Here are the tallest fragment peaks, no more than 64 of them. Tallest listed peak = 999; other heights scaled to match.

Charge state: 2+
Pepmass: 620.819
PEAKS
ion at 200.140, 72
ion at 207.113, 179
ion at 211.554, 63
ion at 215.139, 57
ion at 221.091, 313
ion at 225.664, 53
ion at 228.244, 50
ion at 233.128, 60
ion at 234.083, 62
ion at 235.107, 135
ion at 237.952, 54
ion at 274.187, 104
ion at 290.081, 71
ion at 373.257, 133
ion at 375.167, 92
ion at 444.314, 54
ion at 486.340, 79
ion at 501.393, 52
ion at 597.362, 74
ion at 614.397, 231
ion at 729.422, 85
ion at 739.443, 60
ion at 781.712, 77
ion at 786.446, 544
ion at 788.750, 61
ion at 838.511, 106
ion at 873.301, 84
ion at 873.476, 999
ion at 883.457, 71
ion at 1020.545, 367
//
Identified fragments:
y8	873.476
y7	786.446
y9	1020.545
b2	221.091
y5	614.397
int FS-CO	207.113
int FS	235.107
y3	373.257
y2	274.187
y6	729.422
y4	486.340
Peptide: GYFSGDQLVVR
Reliability: very high, 99%
PTMs: none
Formula: C56H85N15O17
Calculated monoisotopic mass: 1239.6248 Da
Intensity explained: 71%
Bond coverage: 8 of 10
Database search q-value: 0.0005
Source protein: Alanine--tRNA ligase (alaS, B1XP68)
Position in protein: 508-518
Measured neutral mass: 1239.623 Da
Order taken from the database: G1-Y2, V10-R11

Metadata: Organisms in this study: Synechococcus sp. and Picosynechococcus sp. PCC 7002. APEX2 proximity labelling was used to map the thylakoid lumen proteome of the cyanobacterium Synechococcus sp. PCC 7002. Biotinylated proteins from cells expressing lumen-targeted PsbU-APEX2 were compared with those from cells expressing cytoplasmic GFP-APEX2 (two independent samples each) by label-free proteomics. Recorded for this sample: strain: PCC 7002; material: cells; medium: A+ medium, 37 °C, continuous light; treatment: biotin-phenol 2.5 mM 30 min then H2O2 10 mM 1 min (APEX2 labelling); extract: streptavidin enrichment of biotinylated proteins, on-bead trypsin digest. Proteins were cut into peptides with trypsin. The mass spectrometer was Q Exactive HF-X. Note that fragments of known charge are reported as if singly charged.